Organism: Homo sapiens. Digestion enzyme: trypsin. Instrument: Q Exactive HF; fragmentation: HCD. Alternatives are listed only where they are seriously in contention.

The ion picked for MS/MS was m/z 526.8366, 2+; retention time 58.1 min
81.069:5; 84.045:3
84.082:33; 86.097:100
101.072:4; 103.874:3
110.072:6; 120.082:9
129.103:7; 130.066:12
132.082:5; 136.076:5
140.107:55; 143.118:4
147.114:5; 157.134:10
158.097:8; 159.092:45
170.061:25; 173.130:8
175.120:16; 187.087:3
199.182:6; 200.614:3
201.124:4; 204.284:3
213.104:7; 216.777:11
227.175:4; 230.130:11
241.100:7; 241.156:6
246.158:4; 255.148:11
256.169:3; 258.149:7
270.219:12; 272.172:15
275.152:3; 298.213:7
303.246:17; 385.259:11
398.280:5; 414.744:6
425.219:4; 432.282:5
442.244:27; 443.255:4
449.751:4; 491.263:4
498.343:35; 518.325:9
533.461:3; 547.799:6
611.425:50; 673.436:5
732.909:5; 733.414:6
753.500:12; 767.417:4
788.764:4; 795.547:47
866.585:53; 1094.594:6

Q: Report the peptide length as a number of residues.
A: 8 residues long.

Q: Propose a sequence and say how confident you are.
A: WAK(prop)IILPR [90%]

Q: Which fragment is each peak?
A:
ion	m/z
y1	175.120
y2	272.172
y3	385.259
y4	498.343
y5	611.425
y6	795.547
y6^2+	398.280
y7	866.585
b3	442.244
y2-NH3	255.148
b3-NH3	425.219
a2	230.130
p-NH3^2+	518.325
int(II-CO)	199.182
int(II)	227.175
int(AK(prop))	256.169
int(K(prop)I-CO)	270.219
int(K(prop)I)	298.213
imm. L/I	86.097
imm. W	159.092